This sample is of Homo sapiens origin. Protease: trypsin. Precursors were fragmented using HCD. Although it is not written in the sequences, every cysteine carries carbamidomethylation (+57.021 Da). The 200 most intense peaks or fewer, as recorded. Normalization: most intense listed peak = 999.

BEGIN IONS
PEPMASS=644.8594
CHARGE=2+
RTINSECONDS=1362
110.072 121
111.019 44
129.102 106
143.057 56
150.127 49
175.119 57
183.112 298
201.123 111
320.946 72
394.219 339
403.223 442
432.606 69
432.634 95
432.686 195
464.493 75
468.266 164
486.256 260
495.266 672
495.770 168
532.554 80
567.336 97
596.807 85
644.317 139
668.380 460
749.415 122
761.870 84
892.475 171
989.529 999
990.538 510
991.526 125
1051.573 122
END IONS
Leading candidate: VTVPSHTVHGVR (0.99)
Formula: C56H93N19O16
Calculated mass: 1287.7048 Da
Matched intensity: 76%
Source protein: HEPACAM family member 2 (HEPACAM2, A8MVW5)
Protein positions: 34-45
Neutral mass: 1287.704 Da
Order not fixed by the main ion series: V1-T2, H9-V11
Assignments: 110.072 is imm. H; 175.119 is y1; 183.112 is b2-H2O; 201.123 is b2; 394.219 is y7-H2O^2; 403.223 is y7^2; 468.266 is y4; 486.256 is y9-H2O^2; 495.266 is y9^2; 495.770 is y9^2+i; 567.336 is y5; 668.380 is y6; 892.475 is y8; 989.529 is y9; 990.538 is y9+i